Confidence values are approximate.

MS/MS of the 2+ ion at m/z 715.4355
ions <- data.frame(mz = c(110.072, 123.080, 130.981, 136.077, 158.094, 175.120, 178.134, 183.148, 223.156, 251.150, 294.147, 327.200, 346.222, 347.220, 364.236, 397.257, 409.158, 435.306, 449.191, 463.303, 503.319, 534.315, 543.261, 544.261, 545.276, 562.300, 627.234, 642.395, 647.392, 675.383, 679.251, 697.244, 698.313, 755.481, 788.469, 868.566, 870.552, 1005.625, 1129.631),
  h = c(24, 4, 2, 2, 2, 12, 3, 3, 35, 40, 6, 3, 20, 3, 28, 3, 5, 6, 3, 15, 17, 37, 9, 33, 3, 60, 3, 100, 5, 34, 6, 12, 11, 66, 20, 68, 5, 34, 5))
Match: [-17.0265]-QTVLHLIPSGILR
Conf.: 0.90
PTMs: cyclisation to pyroglutamate on the N-terminus | Calculated mass: 1428.8453 Da | Error: +7.8 ppm | Share of listed intensity explained: 76% | Bond coverage: 5 of 12 | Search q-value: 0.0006 | Residues the ladder does not order: Q1-L4, P8-L12
What each peak is: 175.120 [y1], 642.395 [y6], 755.481 [y7], 868.566 [y8], 1005.625 [y9], 503.319 [y9++], 562.300 [b5], 675.383 [b6], 788.469 [b7], 158.094 [y1-NH3], 294.147 [b3-H2O], 545.276 [b5-NH3], 647.392 [a6], 223.156 [internal LH-CO], 251.150 [internal LH], 364.236 [internal LHL], 463.303 [internal VLHL], 110.072 [imm(H)]

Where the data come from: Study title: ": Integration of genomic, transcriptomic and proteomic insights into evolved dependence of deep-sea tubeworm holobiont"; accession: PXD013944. The sample: organism: Paraescarpia echinospica with endosymbiont; material: trophosome; setting: deep-sea cold seep. The proteins underwent trypsin digestion. Note that the instrument was LTQ Orbitrap.